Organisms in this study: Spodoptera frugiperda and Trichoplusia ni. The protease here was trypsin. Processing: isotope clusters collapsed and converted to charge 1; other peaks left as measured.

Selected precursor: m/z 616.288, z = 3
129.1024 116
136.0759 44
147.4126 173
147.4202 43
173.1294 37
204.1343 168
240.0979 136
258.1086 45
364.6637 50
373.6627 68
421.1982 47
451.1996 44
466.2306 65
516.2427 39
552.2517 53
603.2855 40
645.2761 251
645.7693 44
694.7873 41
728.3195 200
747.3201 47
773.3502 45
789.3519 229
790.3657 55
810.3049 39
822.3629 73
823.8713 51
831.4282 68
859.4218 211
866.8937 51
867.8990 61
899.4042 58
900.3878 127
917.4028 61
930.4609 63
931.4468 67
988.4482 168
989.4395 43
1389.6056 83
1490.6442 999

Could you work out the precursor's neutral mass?
The value is 1845.842 Da, the product of (m/z − 1.00728) and 3.

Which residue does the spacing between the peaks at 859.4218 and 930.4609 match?
The observed gap, 71.0391, agrees with the residue mass of alanine (A), 71.0371.

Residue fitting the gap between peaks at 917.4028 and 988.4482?
Taking the difference yields 71.0454, in agreement with alanine (A), residue mass 71.0371.

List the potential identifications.
1. RNNMETLAQGEHFDGK 99%

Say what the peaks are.
ion	m/z
y2	204.1343
y4	466.2306
y5	603.2855
y7	789.3519
y8	917.4028
y9	988.4482
b4	516.2427
b5	645.2761
b6++	373.6627
b7	859.4218
b8	930.4609
b14++	822.3629
y1-H2O	129.1024
y8-H2O	899.4042
y8-NH3	900.3878
b6-H2O	728.3195
b6-H2O++	364.6637
b7-H2O++	421.1982

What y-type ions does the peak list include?
y2, y4, y5, y7, y8 and y9.